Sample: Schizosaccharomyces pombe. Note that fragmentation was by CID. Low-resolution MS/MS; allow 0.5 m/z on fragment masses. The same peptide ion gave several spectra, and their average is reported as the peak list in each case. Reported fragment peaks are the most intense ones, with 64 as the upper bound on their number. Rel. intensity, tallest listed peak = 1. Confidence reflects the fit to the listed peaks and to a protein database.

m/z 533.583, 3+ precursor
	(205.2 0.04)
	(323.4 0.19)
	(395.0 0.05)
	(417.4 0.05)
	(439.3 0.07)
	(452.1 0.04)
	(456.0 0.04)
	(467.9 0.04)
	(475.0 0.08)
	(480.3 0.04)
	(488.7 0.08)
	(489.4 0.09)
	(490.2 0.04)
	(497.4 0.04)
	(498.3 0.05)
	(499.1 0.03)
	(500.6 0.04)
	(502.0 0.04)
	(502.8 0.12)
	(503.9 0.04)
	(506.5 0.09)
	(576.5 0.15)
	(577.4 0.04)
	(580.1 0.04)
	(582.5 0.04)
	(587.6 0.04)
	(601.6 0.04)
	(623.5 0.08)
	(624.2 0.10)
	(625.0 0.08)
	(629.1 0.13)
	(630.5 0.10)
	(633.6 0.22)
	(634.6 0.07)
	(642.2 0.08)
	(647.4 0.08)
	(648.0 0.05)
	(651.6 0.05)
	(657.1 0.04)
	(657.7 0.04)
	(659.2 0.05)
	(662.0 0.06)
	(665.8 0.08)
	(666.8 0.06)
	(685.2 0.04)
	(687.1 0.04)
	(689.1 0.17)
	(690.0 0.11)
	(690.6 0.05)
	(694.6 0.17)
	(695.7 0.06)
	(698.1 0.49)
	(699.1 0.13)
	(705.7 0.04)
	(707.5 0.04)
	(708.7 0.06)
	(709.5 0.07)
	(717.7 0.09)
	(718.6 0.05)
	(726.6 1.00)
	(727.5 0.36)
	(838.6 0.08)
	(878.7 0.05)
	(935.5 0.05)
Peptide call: FGENFTDHM(ox)LIMK
Probability: 75%
Next best: FGENFTDHMLIM(ox)K 25%
Protein match: Branched-chain-amino-acid aminotransferase, mitochondrial (eca39, O14370); Protein positions: 84-96
Peak assignments, assuming the first:
	(205.2 0.04) <b2>
	(323.4 0.19) <n/a>
	(395.0 0.05) <n/a>
	(417.4 0.05) <n/a>
	(439.3 0.07) <n/a>
	(452.1 0.04) <n/a>
	(456.0 0.04) <n/a>
	(467.9 0.04) <n/a>
	(475.0 0.08) <n/a>
	(480.3 0.04) <n/a>
	(488.7 0.08) <n/a>
	(489.4 0.09) <n/a>
	(490.2 0.04) <n/a>
	(497.4 0.04) <n/a>
	(498.3 0.05) <n/a>
	(499.1 0.03) <n/a>
	(500.6 0.04) <n/a>
	(502.0 0.04) <n/a>
	(502.8 0.12) <y8++>
	(503.9 0.04) <n/a>
	(506.5 0.09) <n/a>
	(576.5 0.15) <y9++>
	(577.4 0.04) <n/a>
	(580.1 0.04) <n/a>
	(582.5 0.04) <n/a>
	(587.6 0.04) <n/a>
	(601.6 0.04) <n/a>
	(623.5 0.08) <n/a>
	(624.2 0.10) <n/a>
	(625.0 0.08) <n/a>
	(629.1 0.13) <n/a>
	(630.5 0.10) <n/a>
	(633.6 0.22) <y10++>
	(634.6 0.07) <n/a>
	(642.2 0.08) <n/a>
	(647.4 0.08) <n/a>
	(648.0 0.05) <n/a>
	(651.6 0.05) <n/a>
	(657.1 0.04) <n/a>
	(657.7 0.04) <n/a>
	(659.2 0.05) <n/a>
	(662.0 0.06) <n/a>
	(665.8 0.08) <n/a>
	(666.8 0.06) <n/a>
	(685.2 0.04) <n/a>
	(687.1 0.04) <n/a>
	(689.1 0.17) <n/a>
	(690.0 0.11) <n/a>
	(690.6 0.05) <n/a>
	(694.6 0.17) <n/a>
	(695.7 0.06) <n/a>
	(698.1 0.49) <y11++>
	(699.1 0.13) <n/a>
	(705.7 0.04) <n/a>
	(707.5 0.04) <n/a>
	(708.7 0.06) <n/a>
	(709.5 0.07) <n/a>
	(717.7 0.09) <n/a>
	(718.6 0.05) <n/a>
	(726.6 1.00) <y12++>
	(727.5 0.36) <n/a>
	(838.6 0.08) <n/a>
	(878.7 0.05) <n/a>
	(935.5 0.05) <n/a>